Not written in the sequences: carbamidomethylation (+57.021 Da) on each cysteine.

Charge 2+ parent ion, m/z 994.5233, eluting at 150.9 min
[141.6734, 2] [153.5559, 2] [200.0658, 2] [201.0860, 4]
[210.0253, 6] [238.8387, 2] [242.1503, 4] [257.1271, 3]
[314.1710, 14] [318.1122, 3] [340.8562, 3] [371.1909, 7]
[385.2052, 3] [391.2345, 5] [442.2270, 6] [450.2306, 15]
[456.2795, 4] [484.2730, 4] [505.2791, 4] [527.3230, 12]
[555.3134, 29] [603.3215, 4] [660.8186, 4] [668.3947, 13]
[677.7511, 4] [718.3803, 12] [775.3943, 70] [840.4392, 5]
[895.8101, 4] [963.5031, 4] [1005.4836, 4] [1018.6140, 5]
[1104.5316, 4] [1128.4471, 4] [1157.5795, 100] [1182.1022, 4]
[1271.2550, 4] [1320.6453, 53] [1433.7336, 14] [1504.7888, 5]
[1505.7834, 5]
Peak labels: [(201.0860, "int AE"), (242.1503, "b3"), (314.1710, "int IAE"), (371.1909, "b4"), (385.2052, "int AELA"), (450.2306, "y4"), (456.2795, "a5"), (484.2730, "b5"), (555.3134, "b6"), (660.8186, "y12^2"), (668.3947, "b7"), (775.3943, "y7"), (1157.5795, "y11"), (1320.6453, "y12"), (1433.7336, "y13"), (1504.7888, "y14"), (1505.7834, "y14 isotope")]
Potential peptides: {"GIAELAIYPAVDPLDSTSR": "highly likely, 90%"}
Formula: C88H142N22O30 | Mass error: +2.9 ppm | Matched intensity: 76% | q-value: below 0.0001 | Protein match: ATP synthase subunit beta, mitochondrial (atp-2, P46561) | Organism: Caenorhabditis elegans | Measured neutral mass: 1987.032 Da | Order not fixed by the main ion series: G1-A3, P9-D12, P13-D15, S16-R19

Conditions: Sample: Caenorhabditis elegans. Recorded for this sample: material: whole worms; extract: tryptic digest of worm lysate. Enzymatic digestion was performed using trypsin. Tandem mass spectra were obtained on Q Exactive.